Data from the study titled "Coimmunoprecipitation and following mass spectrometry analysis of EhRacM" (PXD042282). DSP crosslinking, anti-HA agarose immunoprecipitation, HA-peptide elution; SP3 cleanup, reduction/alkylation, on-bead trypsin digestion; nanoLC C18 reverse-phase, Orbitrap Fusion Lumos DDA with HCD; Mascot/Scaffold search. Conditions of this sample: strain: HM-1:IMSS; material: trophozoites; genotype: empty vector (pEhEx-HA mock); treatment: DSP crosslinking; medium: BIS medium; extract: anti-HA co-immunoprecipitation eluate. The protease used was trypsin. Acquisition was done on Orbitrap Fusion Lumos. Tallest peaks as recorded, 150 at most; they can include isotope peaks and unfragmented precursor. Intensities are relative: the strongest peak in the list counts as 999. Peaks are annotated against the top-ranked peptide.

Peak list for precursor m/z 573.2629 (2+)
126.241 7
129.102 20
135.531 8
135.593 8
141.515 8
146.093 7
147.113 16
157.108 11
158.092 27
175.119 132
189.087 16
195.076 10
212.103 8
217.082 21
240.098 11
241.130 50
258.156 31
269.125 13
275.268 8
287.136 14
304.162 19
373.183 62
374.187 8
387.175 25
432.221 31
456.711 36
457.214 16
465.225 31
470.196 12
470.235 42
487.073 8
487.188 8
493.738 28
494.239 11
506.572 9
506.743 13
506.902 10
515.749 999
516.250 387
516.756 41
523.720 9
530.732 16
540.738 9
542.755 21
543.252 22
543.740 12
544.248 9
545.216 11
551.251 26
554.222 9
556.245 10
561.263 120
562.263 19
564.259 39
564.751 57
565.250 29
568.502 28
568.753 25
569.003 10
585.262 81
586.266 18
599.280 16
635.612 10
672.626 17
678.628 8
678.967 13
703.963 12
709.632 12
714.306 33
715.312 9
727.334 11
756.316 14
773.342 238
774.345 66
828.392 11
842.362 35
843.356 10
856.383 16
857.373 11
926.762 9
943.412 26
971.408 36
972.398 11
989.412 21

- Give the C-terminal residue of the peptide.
  Arginine [R].

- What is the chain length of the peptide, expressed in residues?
  9 residues long.

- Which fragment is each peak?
  157.108 -> y1-H2O | 158.092 -> y1-NH3 | 175.119 -> y1 | 189.087 -> a2 | 217.082 -> b2 | 258.156 -> TR internal | 287.136 -> y2-NH3 | 304.162 -> y2 | 373.183 -> b3 | 374.187 -> b3+i | 387.175 -> y6(2+) | 432.221 -> y3 | 456.711 -> y7-NH3(2+) | 457.214 -> y7-NH3(2+)+i | 465.225 -> y7(2+) | 470.235 -> b4 | 506.743 -> y8-H2O(2+) | 515.749 -> y8(2+) | 516.250 -> y8(2+)+i | 516.756 -> y8(2+)+2i | 543.252 -> y4-H2O | 561.263 -> y4 | 562.263 -> y4+i | 564.259 -> prec-H2O(2+) | 564.751 -> prec-NH3(2+) | 565.250 -> prec-NH3(2+)+i | 585.262 -> b5 | 586.266 -> b5+i | 714.306 -> b6 | 715.312 -> b6+i | 756.316 -> y6-NH3 | 773.342 -> y6 | 774.345 -> y6+i | 842.362 -> b7 | 943.412 -> a8 | 971.408 -> b8

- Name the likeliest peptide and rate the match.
  DTRPDEQER
Confidence: 99%

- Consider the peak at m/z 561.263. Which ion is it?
  Peak at m/z 561.263, assigned y4: the last 4 residues (EQER), charge 1+.

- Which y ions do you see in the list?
  y1, y2, y3, y4, y6, y7 and y8.

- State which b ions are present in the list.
  b2, b3, b4, b5, b6, b7 and b8.